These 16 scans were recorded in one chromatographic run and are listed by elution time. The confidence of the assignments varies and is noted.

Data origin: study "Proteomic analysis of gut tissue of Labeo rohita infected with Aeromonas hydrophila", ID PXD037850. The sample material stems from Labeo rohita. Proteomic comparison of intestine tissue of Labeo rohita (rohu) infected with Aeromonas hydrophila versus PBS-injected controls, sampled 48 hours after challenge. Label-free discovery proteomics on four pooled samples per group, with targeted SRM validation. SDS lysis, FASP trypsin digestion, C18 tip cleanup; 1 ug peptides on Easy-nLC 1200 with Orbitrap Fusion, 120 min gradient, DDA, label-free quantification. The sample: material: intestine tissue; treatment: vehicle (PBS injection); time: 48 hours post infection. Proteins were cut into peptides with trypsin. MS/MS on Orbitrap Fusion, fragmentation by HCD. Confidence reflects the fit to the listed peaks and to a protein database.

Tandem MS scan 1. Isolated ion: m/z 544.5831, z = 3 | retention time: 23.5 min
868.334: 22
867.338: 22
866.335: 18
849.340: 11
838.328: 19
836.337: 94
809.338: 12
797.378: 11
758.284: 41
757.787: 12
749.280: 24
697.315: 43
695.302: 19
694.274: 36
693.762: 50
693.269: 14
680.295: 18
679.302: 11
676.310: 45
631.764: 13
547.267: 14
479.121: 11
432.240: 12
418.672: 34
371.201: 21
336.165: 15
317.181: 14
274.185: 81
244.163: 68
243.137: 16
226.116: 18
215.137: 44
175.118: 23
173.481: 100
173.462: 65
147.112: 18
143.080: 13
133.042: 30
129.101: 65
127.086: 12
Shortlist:
  NKQPN(deam)GGVC(cam)EDSTPK (0.90)
Fragment matches:
868.334: 22 (?)
867.338: 22 (?)
866.335: 18 (?)
849.340: 11 (?)
838.328: 19 (?)
836.337: 94 (y7)
809.338: 12 (?)
797.378: 11 (?)
758.284: 41 (?)
757.787: 12 (?)
749.280: 24 (?)
697.315: 43 (b7)
695.302: 19 (y13(2+))
694.274: 36 (?)
693.762: 50 (?)
693.269: 14 (?)
680.295: 18 (b7-NH3)
679.302: 11 (b7-H2O)
676.310: 45 (y6)
631.764: 13 (?)
547.267: 14 (y5)
479.121: 11 (?)
432.240: 12 (y4)
418.672: 34 (y7(2+))
371.201: 21 (b3)
336.165: 15 (?)
317.181: 14 (?)
274.185: 81 (?)
244.163: 68 (y2)
243.137: 16 (?)
226.116: 18 (b2-NH3)
215.137: 44 (?)
175.118: 23 (?)
173.481: 100 (?)
173.462: 65 (?)
147.112: 18 (y1)
143.080: 13 (?)
133.042: 30 (imm. C(cam))
129.101: 65 (y1-H2O)
127.086: 12 (?)

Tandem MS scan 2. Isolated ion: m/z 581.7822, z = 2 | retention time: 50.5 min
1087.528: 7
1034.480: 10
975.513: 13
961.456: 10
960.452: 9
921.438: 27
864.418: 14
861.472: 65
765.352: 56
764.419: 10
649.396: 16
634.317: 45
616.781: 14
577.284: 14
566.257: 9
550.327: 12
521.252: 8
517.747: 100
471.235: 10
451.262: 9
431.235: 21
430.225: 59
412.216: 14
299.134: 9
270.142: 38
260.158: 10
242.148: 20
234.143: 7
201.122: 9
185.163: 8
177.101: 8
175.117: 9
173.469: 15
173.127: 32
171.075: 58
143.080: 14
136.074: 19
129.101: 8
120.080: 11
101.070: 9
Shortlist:
  GAP(ox)GVMGFP(ox)GP(ox)K (0.75)
Fragment matches:
1087.528: 7 (?)
1034.480: 10 (y10)
975.513: 13 (?)
961.456: 10 (?)
960.452: 9 (?)
921.438: 27 (y9)
864.418: 14 (y8)
861.472: 65 (?)
765.352: 56 (y7)
764.419: 10 (?)
649.396: 16 (?)
634.317: 45 (y6)
616.781: 14 (?)
577.284: 14 (y5)
566.257: 9 (?)
550.327: 12 (?)
521.252: 8 (?)
517.747: 100 (y10(2+))
471.235: 10 (?)
451.262: 9 (?)
431.235: 21 (?)
430.225: 59 (y4)
412.216: 14 (y4-H2O)
299.134: 9 (b4)
270.142: 38 (internal P(ox)GV)
260.158: 10 (y2)
242.148: 20 (y2-H2O)
234.143: 7 (?)
201.122: 9 (?)
185.163: 8 (?)
177.101: 8 (?)
175.117: 9 (?)
173.469: 15 (?)
173.127: 32 (?)
171.075: 58 (internal P(ox)G)
143.080: 14 (internal P(ox)G-CO)
136.074: 19 (?)
129.101: 8 (y1-H2O)
120.080: 11 (imm. F)
101.070: 9 (a2)

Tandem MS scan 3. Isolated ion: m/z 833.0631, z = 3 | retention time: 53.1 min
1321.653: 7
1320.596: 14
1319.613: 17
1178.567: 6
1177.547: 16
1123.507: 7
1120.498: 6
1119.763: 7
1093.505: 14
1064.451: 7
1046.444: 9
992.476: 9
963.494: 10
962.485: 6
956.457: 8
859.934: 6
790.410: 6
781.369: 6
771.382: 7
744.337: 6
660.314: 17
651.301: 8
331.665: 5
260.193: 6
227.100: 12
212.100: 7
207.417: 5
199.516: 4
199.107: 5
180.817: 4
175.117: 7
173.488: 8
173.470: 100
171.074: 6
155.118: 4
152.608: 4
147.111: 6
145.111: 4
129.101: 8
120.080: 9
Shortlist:
  SKGQEFDNASLPETGSGC(cam)QGSVLK with an M+1 precursor (0.90)
Fragment matches:
1321.653: 7 (?)
1320.596: 14 (?)
1319.613: 17 (y13)
1178.567: 6 (?)
1177.547: 16 (b11)
1123.507: 7 (?)
1120.498: 6 (?)
1119.763: 7 (?)
1093.505: 14 (y11)
1064.451: 7 (b10)
1046.444: 9 (b10-H2O)
992.476: 9 (y10)
963.494: 10 (?)
962.485: 6 (?)
956.457: 8 (?)
859.934: 6 (?)
790.410: 6 (?)
781.369: 6 (b15(2+))
771.382: 7 (?)
744.337: 6 (b14-NH3(2+))
660.314: 17 (y13(2+))
651.301: 8 (y13-H2O(2+))
331.665: 5 (?)
260.193: 6 (y2)
227.100: 12 (?)
212.100: 7 (?)
207.417: 5 (?)
199.516: 4 (?)
199.107: 5 (b2-NH3)
180.817: 4 (?)
175.117: 7 (?)
173.488: 8 (?)
173.470: 100 (?)
171.074: 6 (?)
155.118: 4 (?)
152.608: 4 (?)
147.111: 6 (y1)
145.111: 4 (?)
129.101: 8 (y1-H2O)
120.080: 9 (imm. F)

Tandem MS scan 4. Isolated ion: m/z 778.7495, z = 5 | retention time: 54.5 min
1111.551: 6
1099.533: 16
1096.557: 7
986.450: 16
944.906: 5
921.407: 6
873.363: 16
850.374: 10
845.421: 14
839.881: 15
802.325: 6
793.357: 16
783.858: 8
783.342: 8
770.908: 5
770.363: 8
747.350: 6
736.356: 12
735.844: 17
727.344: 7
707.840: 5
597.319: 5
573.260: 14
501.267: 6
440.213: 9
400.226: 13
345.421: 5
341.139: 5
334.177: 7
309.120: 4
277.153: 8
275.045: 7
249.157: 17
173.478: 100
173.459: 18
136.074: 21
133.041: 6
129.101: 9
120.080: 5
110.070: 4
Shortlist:
  LYGIATAHAHC(cam)PSGQNYC(cam)STNN(deam)GGC(cam)THLC(cam)LATPAGR with an M+1 precursor (0.85)
Fragment matches:
1111.551: 6 (?)
1099.533: 16 (?)
1096.557: 7 (?)
986.450: 16 (?)
944.906: 5 (?)
921.407: 6 (b17(2+))
873.363: 16 (?)
850.374: 10 (y16(2+))
845.421: 14 (y8)
839.881: 15 (b16(2+))
802.325: 6 (?)
793.357: 16 (y15(2+))
783.858: 8 (?)
783.342: 8 (?)
770.908: 5 (?)
770.363: 8 (?)
747.350: 6 (?)
736.356: 12 (?)
735.844: 17 (y14(2+))
727.344: 7 (?)
707.840: 5 (?)
597.319: 5 (?)
573.260: 14 (?)
501.267: 6 (y5)
440.213: 9 (?)
400.226: 13 (y4)
345.421: 5 (?)
341.139: 5 (?)
334.177: 7 (b3)
309.120: 4 (?)
277.153: 8 (b2)
275.045: 7 (?)
249.157: 17 (a2)
173.478: 100 (?)
173.459: 18 (?)
136.074: 21 (imm. Y)
133.041: 6 (imm. C(cam))
129.101: 9 (?)
120.080: 5 (?)
110.070: 4 (imm. H)

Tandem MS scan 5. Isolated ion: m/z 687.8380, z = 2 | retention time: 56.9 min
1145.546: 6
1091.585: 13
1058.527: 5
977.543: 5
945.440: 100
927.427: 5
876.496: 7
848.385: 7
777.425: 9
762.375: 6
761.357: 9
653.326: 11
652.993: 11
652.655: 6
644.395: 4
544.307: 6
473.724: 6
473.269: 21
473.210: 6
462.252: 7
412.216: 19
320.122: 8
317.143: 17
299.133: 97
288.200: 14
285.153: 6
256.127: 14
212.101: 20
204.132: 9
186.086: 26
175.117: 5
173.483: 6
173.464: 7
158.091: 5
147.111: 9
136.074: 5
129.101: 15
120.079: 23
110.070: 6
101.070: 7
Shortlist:
  (carb)-SVSLPSGC(cam)APAGTK (0.90)
Fragment matches:
1145.546: 6 (y12)
1091.585: 13 (?)
1058.527: 5 (y11)
977.543: 5 (?)
945.440: 100 (y10)
927.427: 5 (y10-H2O)
876.496: 7 (?)
848.385: 7 (y9)
777.425: 9 (?)
762.375: 6 (?)
761.357: 9 (y8)
653.326: 11 (b7-H2O)
652.993: 11 (?)
652.655: 6 (?)
644.395: 4 (?)
544.307: 6 (y6)
473.724: 6 (?)
473.269: 21 (y5)
473.210: 6 (?)
462.252: 7 (?)
412.216: 19 (b4-H2O)
320.122: 8 (?)
317.143: 17 (b3)
299.133: 97 (b3-H2O)
288.200: 14 (?)
285.153: 6 (?)
256.127: 14 (?)
212.101: 20 (b2-H2O)
204.132: 9 (?)
186.086: 26 (?)
175.117: 5 (?)
173.483: 6 (?)
173.464: 7 (?)
158.091: 5 (?)
147.111: 9 (y1)
136.074: 5 (?)
129.101: 15 (y1-H2O)
120.079: 23 (?)
110.070: 6 (?)
101.070: 7 (?)

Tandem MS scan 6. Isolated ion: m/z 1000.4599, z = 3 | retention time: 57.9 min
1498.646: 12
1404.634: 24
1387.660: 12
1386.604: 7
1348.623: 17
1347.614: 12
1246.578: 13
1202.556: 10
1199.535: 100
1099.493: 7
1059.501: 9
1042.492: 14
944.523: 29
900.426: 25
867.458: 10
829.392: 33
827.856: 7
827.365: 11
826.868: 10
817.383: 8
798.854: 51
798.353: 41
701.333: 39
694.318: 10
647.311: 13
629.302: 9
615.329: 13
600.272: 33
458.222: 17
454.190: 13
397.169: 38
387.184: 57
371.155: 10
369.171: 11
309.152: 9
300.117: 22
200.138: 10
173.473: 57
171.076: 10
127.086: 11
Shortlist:
  GPPGPPGSP(ox)GPQGFTGPP(ox)GEP(ox)GEAGAP(ox)GAMGPR (0.30)
  GPPGPPGSP(ox)GPQGFTGPP(ox)GEP(ox)GEAGAPGAM(ox)GPR (0.05)
Localization is not certain.
Fragment matches, taking the likeliest candidate:
1498.646: 12 (y16)
1404.634: 24 (b16)
1387.660: 12 (?)
1386.604: 7 (?)
1348.623: 17 (b15 isotope)
1347.614: 12 (b15)
1246.578: 13 (b14)
1202.556: 10 (?)
1199.535: 100 (y13)
1099.493: 7 (b13)
1059.501: 9 (?)
1042.492: 14 (b12)
944.523: 29 (?)
900.426: 25 (y10)
867.458: 10 (?)
829.392: 33 (y9)
827.856: 7 (?)
827.365: 11 (y18(2+) isotope)
826.868: 10 (y18(2+))
817.383: 8 (b10)
798.854: 51 (y17(2+) isotope)
798.353: 41 (y17(2+))
701.333: 39 (y7)
694.318: 10 (?)
647.311: 13 (b8)
629.302: 9 (b8-H2O)
615.329: 13 (?)
600.272: 33 (y13(2+))
458.222: 17 (?)
454.190: 13 (?)
397.169: 38 (internal PP(ox)GE)
387.184: 57 (?)
371.155: 10 (internal P(ox)GEA)
369.171: 11 (internal TGPP(ox))
309.152: 9 (b4)
300.117: 22 (internal P(ox)GE)
200.138: 10 (?)
173.473: 57 (?)
171.076: 10 (internal P(ox)G)
127.086: 11 (a2)

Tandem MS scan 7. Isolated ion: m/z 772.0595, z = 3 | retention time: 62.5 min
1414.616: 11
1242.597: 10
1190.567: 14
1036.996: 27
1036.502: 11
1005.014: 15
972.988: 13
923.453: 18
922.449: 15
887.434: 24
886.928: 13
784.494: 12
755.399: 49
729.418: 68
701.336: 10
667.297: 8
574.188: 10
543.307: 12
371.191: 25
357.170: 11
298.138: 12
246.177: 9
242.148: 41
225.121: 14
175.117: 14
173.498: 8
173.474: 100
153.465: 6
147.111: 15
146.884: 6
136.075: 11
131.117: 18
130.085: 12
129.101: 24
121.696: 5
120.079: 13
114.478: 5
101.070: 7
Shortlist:
  LQEVAPDRVDPFM(ox)ANAPAEVK with an M+1 precursor (0.70)
  LQEVAPDRVDP(ox)FMANAPAEVK with an M+1 precursor (0.15)
Localization is not certain.
Fragment matches, taking the likeliest candidate:
1414.616: 11 (?)
1242.597: 10 (?)
1190.567: 14 (y11)
1036.996: 27 (y19(2+) isotope)
1036.502: 11 (y19(2+))
1005.014: 15 (?)
972.988: 13 (?)
923.453: 18 (?)
922.449: 15 (y17(2+))
887.434: 24 (y16(2+) isotope)
886.928: 13 (y16(2+))
784.494: 12 (?)
755.399: 49 (?)
729.418: 68 (?)
701.336: 10 (?)
667.297: 8 (?)
574.188: 10 (?)
543.307: 12 (y5)
371.191: 25 (b3)
357.170: 11 (internal QEV)
298.138: 12 (internal PAE)
246.177: 9 (y2)
242.148: 41 (b2)
225.121: 14 (b2-NH3)
175.117: 14 (?)
173.498: 8 (?)
173.474: 100 (?)
153.465: 6 (?)
147.111: 15 (y1)
146.884: 6 (?)
136.075: 11 (?)
131.117: 18 (?)
130.085: 12 (y1-NH3)
129.101: 24 (y1-H2O)
121.696: 5 (?)
120.079: 13 (imm. F)
114.478: 5 (?)
101.070: 7 (imm. Q)

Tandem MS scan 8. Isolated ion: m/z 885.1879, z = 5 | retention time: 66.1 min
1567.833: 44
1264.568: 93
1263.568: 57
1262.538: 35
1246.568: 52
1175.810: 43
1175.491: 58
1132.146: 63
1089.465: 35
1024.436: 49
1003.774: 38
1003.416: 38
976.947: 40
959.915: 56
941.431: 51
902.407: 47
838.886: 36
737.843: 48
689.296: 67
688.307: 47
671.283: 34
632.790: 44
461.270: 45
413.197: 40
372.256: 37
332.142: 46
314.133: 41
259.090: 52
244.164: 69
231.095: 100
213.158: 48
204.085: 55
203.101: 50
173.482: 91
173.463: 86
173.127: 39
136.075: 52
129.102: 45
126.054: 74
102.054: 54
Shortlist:
  TETVEEPIEEEEAEAEKEEATEDEAEVEEEEEDKDKPK with an M+1 precursor (0.90)
Fragment matches:
1567.833: 44 (?)
1264.568: 93 (?)
1263.568: 57 (?)
1262.538: 35 (?)
1246.568: 52 (y10)
1175.810: 43 (?)
1175.491: 58 (?)
1132.146: 63 (?)
1089.465: 35 (?)
1024.436: 49 (y17(2+))
1003.774: 38 (?)
1003.416: 38 (?)
976.947: 40 (?)
959.915: 56 (y16(2+))
941.431: 51 (?)
902.407: 47 (y15(2+))
838.886: 36 (?)
737.843: 48 (y12(2+))
689.296: 67 (b6)
688.307: 47 (y11(2+))
671.283: 34 (b6-H2O)
632.790: 44 (?)
461.270: 45 (?)
413.197: 40 (b4-H2O)
372.256: 37 (y3)
332.142: 46 (b3)
314.133: 41 (b3-H2O)
259.090: 52 (?)
244.164: 69 (y2)
231.095: 100 (b2)
213.158: 48 (?)
204.085: 55 (?)
203.101: 50 (a2)
173.482: 91 (?)
173.463: 86 (?)
173.127: 39 (?)
136.075: 52 (?)
129.102: 45 (y1-H2O)
126.054: 74 (?)
102.054: 54 (imm. E)

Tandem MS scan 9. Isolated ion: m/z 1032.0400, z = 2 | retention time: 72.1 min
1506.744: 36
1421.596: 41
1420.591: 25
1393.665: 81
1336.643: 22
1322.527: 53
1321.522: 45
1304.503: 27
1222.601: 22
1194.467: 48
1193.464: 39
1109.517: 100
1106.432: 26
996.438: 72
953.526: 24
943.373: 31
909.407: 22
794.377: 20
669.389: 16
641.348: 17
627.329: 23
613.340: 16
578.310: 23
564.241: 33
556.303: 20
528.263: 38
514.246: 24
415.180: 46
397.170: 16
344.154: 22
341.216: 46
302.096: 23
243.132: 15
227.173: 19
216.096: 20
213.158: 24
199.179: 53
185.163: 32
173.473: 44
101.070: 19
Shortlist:
  LVQSQLGNILSDTDSSSAVK with an M+1 precursor (0.99)
Fragment matches:
1506.744: 36 (y15)
1421.596: 41 (?)
1420.591: 25 (?)
1393.665: 81 (y14)
1336.643: 22 (y13)
1322.527: 53 (?)
1321.522: 45 (?)
1304.503: 27 (?)
1222.601: 22 (y12)
1194.467: 48 (?)
1193.464: 39 (?)
1109.517: 100 (y11)
1106.432: 26 (?)
996.438: 72 (y10)
953.526: 24 (b9)
943.373: 31 (?)
909.407: 22 (y9)
794.377: 20 (y8)
669.389: 16 (b6)
641.348: 17 (?)
627.329: 23 (?)
613.340: 16 (?)
578.310: 23 (y6)
564.241: 33 (?)
556.303: 20 (b5)
528.263: 38 (?)
514.246: 24 (?)
415.180: 46 (?)
397.170: 16 (?)
344.154: 22 (internal QSQ)
341.216: 46 (b3)
302.096: 23 (?)
243.132: 15 (?)
227.173: 19 (internal IL)
216.096: 20 (internal QS)
213.158: 24 (b2)
199.179: 53 (internal IL-CO)
185.163: 32 (a2)
173.473: 44 (?)
101.070: 19 (imm. Q)

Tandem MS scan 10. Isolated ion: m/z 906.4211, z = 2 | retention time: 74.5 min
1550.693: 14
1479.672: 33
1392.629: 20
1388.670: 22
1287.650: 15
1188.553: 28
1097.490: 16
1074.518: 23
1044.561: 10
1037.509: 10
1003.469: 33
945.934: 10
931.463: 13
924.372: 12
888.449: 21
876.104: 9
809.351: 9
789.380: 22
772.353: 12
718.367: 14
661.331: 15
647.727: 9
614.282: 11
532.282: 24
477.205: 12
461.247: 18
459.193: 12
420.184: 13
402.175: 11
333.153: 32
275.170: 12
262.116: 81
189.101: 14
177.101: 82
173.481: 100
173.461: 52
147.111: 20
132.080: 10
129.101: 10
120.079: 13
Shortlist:
  (cam)-FGASGFNADVQEAWQK (0.70)
Fragment matches:
1550.693: 14 (y14)
1479.672: 33 (y13)
1392.629: 20 (y12)
1388.670: 22 (?)
1287.650: 15 (?)
1188.553: 28 (y10)
1097.490: 16 (?)
1074.518: 23 (y9)
1044.561: 10 (?)
1037.509: 10 (?)
1003.469: 33 (y8)
945.934: 10 (?)
931.463: 13 (?)
924.372: 12 (b9)
888.449: 21 (y7)
876.104: 9 (?)
809.351: 9 (b8)
789.380: 22 (y6)
772.353: 12 (y6-NH3)
718.367: 14 (?)
661.331: 15 (y5)
647.727: 9 (?)
614.282: 11 (?)
532.282: 24 (y4)
477.205: 12 (b5)
461.247: 18 (y3)
459.193: 12 (b5-H2O)
420.184: 13 (b4)
402.175: 11 (b4-H2O)
333.153: 32 (b3)
275.170: 12 (y2)
262.116: 81 (b2)
189.101: 14 (?)
177.101: 82 (a1)
173.481: 100 (?)
173.461: 52 (?)
147.111: 20 (y1)
132.080: 10 (?)
129.101: 10 (y1-H2O)
120.079: 13 (imm. F)

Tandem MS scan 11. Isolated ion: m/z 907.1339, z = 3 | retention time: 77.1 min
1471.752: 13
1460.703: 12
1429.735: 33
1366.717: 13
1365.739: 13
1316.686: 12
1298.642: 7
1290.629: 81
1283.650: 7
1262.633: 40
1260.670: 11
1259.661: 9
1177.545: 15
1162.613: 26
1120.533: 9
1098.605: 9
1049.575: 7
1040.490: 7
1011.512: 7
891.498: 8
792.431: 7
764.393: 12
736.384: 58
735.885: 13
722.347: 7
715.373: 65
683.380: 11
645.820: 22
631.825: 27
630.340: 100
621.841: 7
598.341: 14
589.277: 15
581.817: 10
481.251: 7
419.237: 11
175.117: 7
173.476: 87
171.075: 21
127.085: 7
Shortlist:
  GP(ox)PGRP(ox)GLP(ox)GADGLP(ox)GPP(ox)GTVLM(ox)LPFR (0.35)
  GPP(ox)GRP(ox)GLP(ox)GADGLP(ox)GPP(ox)GTVLM(ox)LPFR (0.30)
  GP(ox)P(ox)GRPGLP(ox)GADGLP(ox)GPP(ox)GTVLM(ox)LPFR (0.05)
Localization is not certain.
Fragment matches, taking the likeliest candidate:
1471.752: 13 (?)
1460.703: 12 (b16)
1429.735: 33 (y13)
1366.717: 13 (?)
1365.739: 13 (y13-CH4SO)
1316.686: 12 (y12)
1298.642: 7 (?)
1290.629: 81 (b14)
1283.650: 7 (?)
1262.633: 40 (a14)
1260.670: 11 (y11 isotope)
1259.661: 9 (y11)
1177.545: 15 (b13)
1162.613: 26 (y10)
1120.533: 9 (b12)
1098.605: 9 (?)
1049.575: 7 (y9)
1040.490: 7 (?)
1011.512: 7 (?)
891.498: 8 (y7)
792.431: 7 (y6)
764.393: 12 (b8)
736.384: 58 (?)
735.885: 13 (?)
722.347: 7 (b16-NH3(2+))
715.373: 65 (y13(2+))
683.380: 11 (?)
645.820: 22 (b14(2+))
631.825: 27 (?)
630.340: 100 (y11(2+))
621.841: 7 (?)
598.341: 14 (y11-CH4SO(2+))
589.277: 15 (b13(2+))
581.817: 10 (y10(2+))
481.251: 7 (b5)
419.237: 11 (y3)
175.117: 7 (y1)
173.476: 87 (?)
171.075: 21 (b2)
127.085: 7 (?)

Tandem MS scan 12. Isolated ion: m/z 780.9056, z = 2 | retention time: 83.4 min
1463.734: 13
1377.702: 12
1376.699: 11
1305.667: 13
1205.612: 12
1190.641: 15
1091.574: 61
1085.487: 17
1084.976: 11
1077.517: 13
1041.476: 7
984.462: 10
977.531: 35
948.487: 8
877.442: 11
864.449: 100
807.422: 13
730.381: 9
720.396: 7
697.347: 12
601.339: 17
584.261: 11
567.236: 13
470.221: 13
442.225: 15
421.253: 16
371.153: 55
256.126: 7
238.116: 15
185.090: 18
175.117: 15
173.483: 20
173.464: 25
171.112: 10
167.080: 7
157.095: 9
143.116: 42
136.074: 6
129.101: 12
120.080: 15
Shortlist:
  PSADVNIGSALDFVR (0.99)
Fragment matches:
1463.734: 13 (y14)
1377.702: 12 (y13 isotope)
1376.699: 11 (y13)
1305.667: 13 (y12)
1205.612: 12 (?)
1190.641: 15 (y11)
1091.574: 61 (y10)
1085.487: 17 (?)
1084.976: 11 (?)
1077.517: 13 (?)
1041.476: 7 (?)
984.462: 10 (?)
977.531: 35 (y9)
948.487: 8 (?)
877.442: 11 (?)
864.449: 100 (y8)
807.422: 13 (y7)
730.381: 9 (?)
720.396: 7 (y6)
697.347: 12 (b7)
601.339: 17 (?)
584.261: 11 (b6)
567.236: 13 (b6-NH3)
470.221: 13 (b5)
442.225: 15 (a5)
421.253: 16 (y3)
371.153: 55 (b4)
256.126: 7 (b3)
238.116: 15 (b3-H2O)
185.090: 18 (b2)
175.117: 15 (y1)
173.483: 20 (?)
173.464: 25 (?)
171.112: 10 (internal IG)
167.080: 7 (b2-H2O)
157.095: 9 (a2)
143.116: 42 (internal IG-CO)
136.074: 6 (?)
129.101: 12 (?)
120.080: 15 (imm. F)

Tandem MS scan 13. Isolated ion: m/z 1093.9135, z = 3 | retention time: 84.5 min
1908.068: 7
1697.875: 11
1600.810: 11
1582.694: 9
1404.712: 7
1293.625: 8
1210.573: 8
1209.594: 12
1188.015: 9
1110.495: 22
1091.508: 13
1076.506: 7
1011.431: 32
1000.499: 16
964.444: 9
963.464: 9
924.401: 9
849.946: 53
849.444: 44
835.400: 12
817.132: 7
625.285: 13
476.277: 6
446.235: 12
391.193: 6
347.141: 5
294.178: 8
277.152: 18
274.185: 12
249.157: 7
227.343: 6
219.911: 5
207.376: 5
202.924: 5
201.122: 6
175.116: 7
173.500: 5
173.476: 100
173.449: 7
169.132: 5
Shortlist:
  LYVPAAEGAQPVATVNPPVLTVQQGQQAEFR with an M+1 precursor (0.90)
Fragment matches:
1908.068: 7 (?)
1697.875: 11 (y15)
1600.810: 11 (y14)
1582.694: 9 (?)
1404.712: 7 (y12)
1293.625: 8 (?)
1210.573: 8 (?)
1209.594: 12 (?)
1188.015: 9 (?)
1110.495: 22 (?)
1091.508: 13 (y9)
1076.506: 7 (?)
1011.431: 32 (?)
1000.499: 16 (b10)
964.444: 9 (?)
963.464: 9 (y8)
924.401: 9 (?)
849.946: 53 (y15(2+) isotope)
849.444: 44 (y15(2+))
835.400: 12 (y7)
817.132: 7 (?)
625.285: 13 (?)
476.277: 6 (?)
446.235: 12 (?)
391.193: 6 (?)
347.141: 5 (?)
294.178: 8 (internal PPV)
277.152: 18 (b2)
274.185: 12 (?)
249.157: 7 (a2)
227.343: 6 (?)
219.911: 5 (?)
207.376: 5 (?)
202.924: 5 (?)
201.122: 6 (?)
175.116: 7 (y1)
173.500: 5 (?)
173.476: 100 (?)
173.449: 7 (?)
169.132: 5 (?)

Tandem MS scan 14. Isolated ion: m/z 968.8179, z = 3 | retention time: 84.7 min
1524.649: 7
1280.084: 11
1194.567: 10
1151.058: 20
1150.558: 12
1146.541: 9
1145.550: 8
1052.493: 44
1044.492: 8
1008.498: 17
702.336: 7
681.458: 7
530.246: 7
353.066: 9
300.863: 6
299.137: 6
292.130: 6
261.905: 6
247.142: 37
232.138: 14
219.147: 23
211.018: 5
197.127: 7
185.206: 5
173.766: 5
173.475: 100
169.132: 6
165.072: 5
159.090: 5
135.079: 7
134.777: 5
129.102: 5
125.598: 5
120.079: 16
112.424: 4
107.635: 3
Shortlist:
  VFVGNSPVPVDFASNDLHSYVVVNDGR with an M+1 precursor (0.60)
Fragment matches:
1524.649: 7 (?)
1280.084: 11 (?)
1194.567: 10 (?)
1151.058: 20 (y21(2+) isotope)
1150.558: 12 (y21(2+))
1146.541: 9 (?)
1145.550: 8 (y10)
1052.493: 44 (y19(2+))
1044.492: 8 (?)
1008.498: 17 (y9)
702.336: 7 (?)
681.458: 7 (?)
530.246: 7 (?)
353.066: 9 (?)
300.863: 6 (?)
299.137: 6 (?)
292.130: 6 (?)
261.905: 6 (?)
247.142: 37 (b2)
232.138: 14 (y2)
219.147: 23 (a2)
211.018: 5 (?)
197.127: 7 (?)
185.206: 5 (?)
173.766: 5 (?)
173.475: 100 (?)
169.132: 6 (?)
165.072: 5 (?)
159.090: 5 (?)
135.079: 7 (?)
134.777: 5 (?)
129.102: 5 (?)
125.598: 5 (?)
120.079: 16 (imm. F)
112.424: 4 (?)
107.635: 3 (?)

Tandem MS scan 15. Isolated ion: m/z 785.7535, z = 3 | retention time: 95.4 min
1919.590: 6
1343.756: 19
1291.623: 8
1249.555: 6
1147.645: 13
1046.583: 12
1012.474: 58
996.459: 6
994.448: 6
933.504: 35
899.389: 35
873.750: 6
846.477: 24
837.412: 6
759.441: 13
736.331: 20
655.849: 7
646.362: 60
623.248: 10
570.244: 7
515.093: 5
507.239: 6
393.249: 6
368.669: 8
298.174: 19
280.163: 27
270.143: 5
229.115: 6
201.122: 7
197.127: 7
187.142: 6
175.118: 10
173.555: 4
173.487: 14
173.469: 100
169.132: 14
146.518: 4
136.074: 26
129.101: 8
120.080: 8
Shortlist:
  HN(deam)GAQNLYIPVTLSSIPVFQR (0.85)
  HNGAQN(deam)LYIPVTLSSIPVFQR (0.10)
Localization is not certain.
Fragment matches, taking the likeliest candidate:
1919.590: 6 (?)
1343.756: 19 (y12)
1291.623: 8 (b12-H2O)
1249.555: 6 (?)
1147.645: 13 (y10)
1046.583: 12 (y9)
1012.474: 58 (b9)
996.459: 6 (?)
994.448: 6 (?)
933.504: 35 (y8)
899.389: 35 (b8)
873.750: 6 (?)
846.477: 24 (y7)
837.412: 6 (?)
759.441: 13 (y6)
736.331: 20 (b7)
655.849: 7 (?)
646.362: 60 (y5)
623.248: 10 (b6)
570.244: 7 (?)
515.093: 5 (?)
507.239: 6 (?)
393.249: 6 (?)
368.669: 8 (b7(2+))
298.174: 19 (internal PVT)
280.163: 27 (internal PVT-H2O)
270.143: 5 (?)
229.115: 6 (?)
201.122: 7 (internal VT)
197.127: 7 (internal PV)
187.142: 6 (?)
175.118: 10 (y1)
173.555: 4 (?)
173.487: 14 (?)
173.469: 100 (?)
169.132: 14 (internal PV-CO)
146.518: 4 (?)
136.074: 26 (imm. Y)
129.101: 8 (?)
120.080: 8 (imm. F)

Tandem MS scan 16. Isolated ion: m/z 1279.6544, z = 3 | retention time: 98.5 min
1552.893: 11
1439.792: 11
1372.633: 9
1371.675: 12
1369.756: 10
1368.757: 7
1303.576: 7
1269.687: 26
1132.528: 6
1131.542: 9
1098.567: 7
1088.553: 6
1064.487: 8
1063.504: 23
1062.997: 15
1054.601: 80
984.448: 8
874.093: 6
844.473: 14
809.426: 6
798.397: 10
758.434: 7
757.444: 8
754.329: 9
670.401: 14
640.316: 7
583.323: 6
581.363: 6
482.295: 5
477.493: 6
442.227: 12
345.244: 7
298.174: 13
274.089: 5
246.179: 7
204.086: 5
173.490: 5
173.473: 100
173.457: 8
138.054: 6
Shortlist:
  GSPLSPTSAWFGDSPLSEGNPSILAVSQPISSPDIVVK (0.90)
Fragment matches:
1552.893: 11 (y15)
1439.792: 11 (y14)
1372.633: 9 (b14-H2O)
1371.675: 12 (?)
1369.756: 10 (y13 isotope)
1368.757: 7 (y13)
1303.576: 7 (b13)
1269.687: 26 (y12)
1132.528: 6 (?)
1131.542: 9 (b11)
1098.567: 7 (?)
1088.553: 6 (?)
1064.487: 8 (?)
1063.504: 23 (?)
1062.997: 15 (?)
1054.601: 80 (y10)
984.448: 8 (?)
874.093: 6 (?)
844.473: 14 (y8)
809.426: 6 (?)
798.397: 10 (b9)
758.434: 7 (?)
757.444: 8 (y7)
754.329: 9 (?)
670.401: 14 (y6)
640.316: 7 (b7)
583.323: 6 (y11-NH3(2+))
581.363: 6 (internal PSILAV)
482.295: 5 (internal PSILA)
477.493: 6 (?)
442.227: 12 (b5)
345.244: 7 (y3)
298.174: 13 (internal SPL)
274.089: 5 (?)
246.179: 7 (y2)
204.086: 5 (?)
173.490: 5 (?)
173.473: 100 (?)
173.457: 8 (?)
138.054: 6 (?)